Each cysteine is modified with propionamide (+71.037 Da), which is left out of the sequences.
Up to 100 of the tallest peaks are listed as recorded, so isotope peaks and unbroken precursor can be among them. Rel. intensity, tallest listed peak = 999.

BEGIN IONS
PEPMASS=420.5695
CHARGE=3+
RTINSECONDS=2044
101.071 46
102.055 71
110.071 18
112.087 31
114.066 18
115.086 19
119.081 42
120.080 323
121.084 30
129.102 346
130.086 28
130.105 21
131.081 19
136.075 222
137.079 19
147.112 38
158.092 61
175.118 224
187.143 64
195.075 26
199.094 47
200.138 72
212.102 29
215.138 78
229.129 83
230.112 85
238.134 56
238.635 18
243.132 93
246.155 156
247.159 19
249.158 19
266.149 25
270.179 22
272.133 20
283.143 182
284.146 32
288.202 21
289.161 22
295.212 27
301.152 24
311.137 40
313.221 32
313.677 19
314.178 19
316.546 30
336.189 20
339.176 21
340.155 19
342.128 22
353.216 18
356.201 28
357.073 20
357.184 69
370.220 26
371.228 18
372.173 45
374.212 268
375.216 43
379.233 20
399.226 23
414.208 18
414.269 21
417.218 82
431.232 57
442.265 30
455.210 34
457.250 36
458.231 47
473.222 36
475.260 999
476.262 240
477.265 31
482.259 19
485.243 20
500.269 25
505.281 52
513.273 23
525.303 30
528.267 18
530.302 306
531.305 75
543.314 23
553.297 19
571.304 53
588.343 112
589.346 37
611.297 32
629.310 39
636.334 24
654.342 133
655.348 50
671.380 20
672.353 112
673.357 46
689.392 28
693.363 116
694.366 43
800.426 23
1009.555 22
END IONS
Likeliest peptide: AKLEETITQAR
Confidence: 99%
Mods: none
Molecular formula: C53H94N16O19
Share of listed intensity explained: 57%
Bond coverage: 9 of 10
Protein match: Voltage-dependent calcium channel subunit alpha-2/delta-1 (CACNA2D1, P54289)
Neutral mass: 1258.687 Da
Order not fixed by the main ion series: A1-K2
Identified fragments: 101.071 -> imm(Q); 102.055 -> imm(E); 112.087 -> imm(R-NH3); 158.092 -> y1-NH3; 175.118 -> y1; 187.143 -> int. TI-CO; 200.138 -> b2; 212.102 -> int. TQ-H2O; 215.138 -> int. TI; 229.129 -> y2-NH3; 230.112 -> int. TQ; 238.134 -> y4++; 238.635 -> y4++ iso1; 243.132 -> int. LE; 246.155 -> y2; 247.159 -> y2 iso1; 295.212 -> b3-H2O; 313.221 -> b3; 353.216 -> int. KLE-H2O; 356.201 -> y3-H2O; 357.184 -> y3-NH3; 371.228 -> int. KLE; 372.173 -> int. LEE; 374.212 -> y3; 375.216 -> y3 iso1; 414.269 -> a4; 442.265 -> b4; 457.250 -> y4-H2O; 458.231 -> y4-NH3; 473.222 -> int. LEET; 475.260 -> y4; 476.262 -> y4 iso1; 477.265 -> y4 iso2; 500.269 -> int. KLEE; 543.314 -> a5; 553.297 -> b5-H2O; 571.304 -> b5; 588.343 -> y5; 589.346 -> y5 iso1; 654.342 -> b6-H2O; 655.348 -> b6-H2O iso1; 671.380 -> y6-H2O; 672.353 -> b6; 673.357 -> b6 iso1; 689.392 -> y6; 800.426 -> y7-H2O

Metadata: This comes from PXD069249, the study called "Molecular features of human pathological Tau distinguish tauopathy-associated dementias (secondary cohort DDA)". Source organism: Homo sapiens. Sample details: material: brain tissue, Brodmann area 39; extract: sarkosyl-insoluble fraction; clinical group: corticobasal degeneration. Digestion was done with trypsin. Tandem mass spectra were obtained on Q Exactive HF by means of HCD fragmentation.